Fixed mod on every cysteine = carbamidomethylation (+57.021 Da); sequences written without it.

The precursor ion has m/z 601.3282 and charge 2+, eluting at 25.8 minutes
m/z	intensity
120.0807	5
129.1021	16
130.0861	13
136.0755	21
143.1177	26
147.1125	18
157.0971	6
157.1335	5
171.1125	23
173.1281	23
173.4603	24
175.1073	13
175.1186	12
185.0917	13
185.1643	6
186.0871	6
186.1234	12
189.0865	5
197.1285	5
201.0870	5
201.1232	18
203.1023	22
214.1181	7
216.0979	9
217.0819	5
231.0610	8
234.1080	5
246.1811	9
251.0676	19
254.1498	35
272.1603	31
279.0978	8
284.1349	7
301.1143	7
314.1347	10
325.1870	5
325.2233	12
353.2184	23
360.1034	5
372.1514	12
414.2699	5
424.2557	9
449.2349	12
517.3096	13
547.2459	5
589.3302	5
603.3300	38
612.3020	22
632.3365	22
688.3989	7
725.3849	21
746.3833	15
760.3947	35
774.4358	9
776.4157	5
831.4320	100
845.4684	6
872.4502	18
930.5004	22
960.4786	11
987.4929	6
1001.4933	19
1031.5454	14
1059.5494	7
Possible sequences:
* GLTVAQDTQLR [99%]
Mods: none
Elemental formula: C50H88N16O18
Calculated mass: 1200.6463 Da
Precursor mass error: -3.7 ppm
Explained intensity: 39%
Bond coverage: 7 of 10
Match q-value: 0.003
Explained peaks:
a2	143.1177
b2	171.1125
y1	175.1186
b3-H2O	254.1498
b3	272.1603
b4-H2O	353.2184
b5-H2O	424.2557
y4	517.3096
y5	632.3365
y6	760.3947
y7	831.4320
y8	930.5004
y9	1031.5454

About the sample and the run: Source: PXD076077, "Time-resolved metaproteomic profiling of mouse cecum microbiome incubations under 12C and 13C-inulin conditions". The peptides come from proteins digested with trypsin. Note that the data were acquired on Orbitrap Fusion with HCD fragmentation.